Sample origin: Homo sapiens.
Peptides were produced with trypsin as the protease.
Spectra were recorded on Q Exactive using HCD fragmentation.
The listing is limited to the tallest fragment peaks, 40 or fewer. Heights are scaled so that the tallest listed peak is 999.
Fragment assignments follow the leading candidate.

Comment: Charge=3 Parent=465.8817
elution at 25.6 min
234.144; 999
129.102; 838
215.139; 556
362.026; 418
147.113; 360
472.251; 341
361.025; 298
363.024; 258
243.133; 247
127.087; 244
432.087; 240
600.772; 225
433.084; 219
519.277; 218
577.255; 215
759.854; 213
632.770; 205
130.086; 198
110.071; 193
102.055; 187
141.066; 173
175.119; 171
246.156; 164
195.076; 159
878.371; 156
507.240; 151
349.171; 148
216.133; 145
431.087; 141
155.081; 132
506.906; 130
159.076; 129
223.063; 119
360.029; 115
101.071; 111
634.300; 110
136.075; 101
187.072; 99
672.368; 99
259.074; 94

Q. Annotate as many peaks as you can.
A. y1 +K (147.113), y2 +S (234.144), y3 +D (349.171), y5 +GL (519.277), y6 +D (634.300), y8 +DE (878.371), y10^2 +M[Oxidation]K (577.255), b2 +LE (243.133), y1-H2O (129.102), y1-NH3 (130.086), y2-H2O (216.133), y11-H2O^2 (632.770), a2 (215.139), immonium E (102.055)

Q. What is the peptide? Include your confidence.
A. LEM[Oxidation]KDEDGLDSK
Certainty: 0.99